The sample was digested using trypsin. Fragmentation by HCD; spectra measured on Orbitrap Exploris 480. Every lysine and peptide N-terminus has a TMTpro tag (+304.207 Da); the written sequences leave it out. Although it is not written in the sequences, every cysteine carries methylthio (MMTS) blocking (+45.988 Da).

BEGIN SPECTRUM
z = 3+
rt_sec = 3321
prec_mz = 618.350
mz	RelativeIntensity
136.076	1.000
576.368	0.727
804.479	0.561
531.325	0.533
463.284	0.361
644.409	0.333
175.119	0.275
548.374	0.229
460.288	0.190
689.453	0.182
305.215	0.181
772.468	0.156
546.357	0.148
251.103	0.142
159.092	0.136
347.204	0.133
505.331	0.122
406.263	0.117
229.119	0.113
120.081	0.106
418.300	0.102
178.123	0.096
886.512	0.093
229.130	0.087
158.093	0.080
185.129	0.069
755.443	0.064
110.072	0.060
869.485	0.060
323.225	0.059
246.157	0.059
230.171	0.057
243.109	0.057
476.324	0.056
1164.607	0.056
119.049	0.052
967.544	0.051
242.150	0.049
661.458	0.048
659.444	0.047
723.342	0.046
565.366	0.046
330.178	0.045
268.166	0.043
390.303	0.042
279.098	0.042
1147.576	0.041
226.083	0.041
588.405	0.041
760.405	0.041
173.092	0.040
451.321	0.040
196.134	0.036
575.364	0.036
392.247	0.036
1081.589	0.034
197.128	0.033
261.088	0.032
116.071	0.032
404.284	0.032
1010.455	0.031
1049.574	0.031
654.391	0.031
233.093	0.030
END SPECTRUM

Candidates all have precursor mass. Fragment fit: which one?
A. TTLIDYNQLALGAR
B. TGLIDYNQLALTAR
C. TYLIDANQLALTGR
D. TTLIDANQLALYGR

Answer B: TGLIDYNQLALTAR. b and y ions matched to peaks: 3 for A, 17 for B, 2 for C and 2 for D.

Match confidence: 0.99
Fragment matches: 136.076 -> Imm-Y; 158.093 -> y1-17; 173.092 -> internal TA; 175.119 -> y1; 185.129 -> internal LA; 229.119 -> internal ID; 229.130 -> y2-17; 242.150 -> internal QL; 243.109 -> internal NQ; 246.157 -> y2; 251.103 -> internal DY-28; 279.098 -> internal DY; 305.215 -> tag ion; 330.178 -> y3-17; 347.204 -> y3; 406.263 -> b1; 460.288 -> y4; 463.284 -> b2; 531.325 -> y5; 548.374 -> a3; 576.368 -> b3; 644.409 -> y6; 661.458 -> a4; 689.453 -> b4; 755.443 -> y7-17; 772.468 -> y7; 804.479 -> b5; 869.485 -> y8-17; 886.512 -> y8; 967.544 -> b6; 1049.574 -> y9; 1081.589 -> b7; 1147.576 -> y10-17; 1164.607 -> y10